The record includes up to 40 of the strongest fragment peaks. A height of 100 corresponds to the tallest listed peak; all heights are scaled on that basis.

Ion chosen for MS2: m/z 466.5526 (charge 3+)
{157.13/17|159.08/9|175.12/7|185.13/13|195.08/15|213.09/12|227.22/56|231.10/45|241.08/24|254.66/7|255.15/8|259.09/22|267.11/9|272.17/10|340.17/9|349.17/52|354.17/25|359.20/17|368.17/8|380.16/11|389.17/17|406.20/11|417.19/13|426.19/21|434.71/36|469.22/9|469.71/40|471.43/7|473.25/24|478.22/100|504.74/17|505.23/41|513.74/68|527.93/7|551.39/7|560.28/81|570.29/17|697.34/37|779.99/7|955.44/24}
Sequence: EELASGNHSNSPR (almost certain)
Calculated monoisotopic mass: 1396.6331 Da
Share of listed intensity explained: 82%
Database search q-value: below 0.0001
Species: Danio rerio
Order taken from the database: none
Ion assignments:
- 157.13: int. LA-CO
- 159.08: int. AS
- 175.12: y1
- 185.13: int. LA
- 231.10: a2
- 241.08: b2-H2O
- 255.15: y2-NH3
- 259.09: b2
- 272.17: y2
- 340.17: y6-H2O++
- 349.17: y6++
- 354.17: b3-H2O
- 359.20: y3
- 406.20: y7++
- 426.19: y8-NH3++
- 434.71: y8++
- 469.22: y9-H2O++
- 469.71: y9-NH3++
- 473.25: y4
- 478.22: y9++
- 504.74: y10-H2O++
- 505.23: y10-NH3++
- 513.74: y10++
- 560.28: y5
- 570.29: y11++
- 697.34: y6
- 955.44: y9

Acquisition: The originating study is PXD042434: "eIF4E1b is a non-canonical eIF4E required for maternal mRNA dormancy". Sample from Danio rerio. Enzyme: trypsin. Note that fragmentation was by HCD.